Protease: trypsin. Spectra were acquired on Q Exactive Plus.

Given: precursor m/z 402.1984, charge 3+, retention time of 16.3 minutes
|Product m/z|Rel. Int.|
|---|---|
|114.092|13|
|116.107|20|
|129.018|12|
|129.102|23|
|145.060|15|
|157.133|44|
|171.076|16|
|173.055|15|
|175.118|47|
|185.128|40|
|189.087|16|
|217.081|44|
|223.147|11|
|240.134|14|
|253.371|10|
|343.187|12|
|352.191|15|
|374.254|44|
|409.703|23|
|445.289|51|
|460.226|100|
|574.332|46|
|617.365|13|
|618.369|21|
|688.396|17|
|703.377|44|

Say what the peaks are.
460.226: y8^2+
445.289: y4
175.118: y1
574.332: y5
217.081: internal TD
374.254: y3
703.377: y6
409.703: y7^2+
189.087: internal TD-CO
145.060: a2
352.191: y6^2+
173.055: b2
343.187: y6-H2O^2+
223.147: y4^2+

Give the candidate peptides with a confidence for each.
DGLTDEEAAKR
Match confidence: confident

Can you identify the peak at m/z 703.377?
The identity of the m/z 703.377 peak is y6: the last 6 residues (EEAAKR), charge 1+.

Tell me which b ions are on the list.
b2.

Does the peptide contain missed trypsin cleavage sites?
Uncut after K10; total 1.

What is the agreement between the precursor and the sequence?
The expected m/z is 402.1983, making the error +0.2 ppm.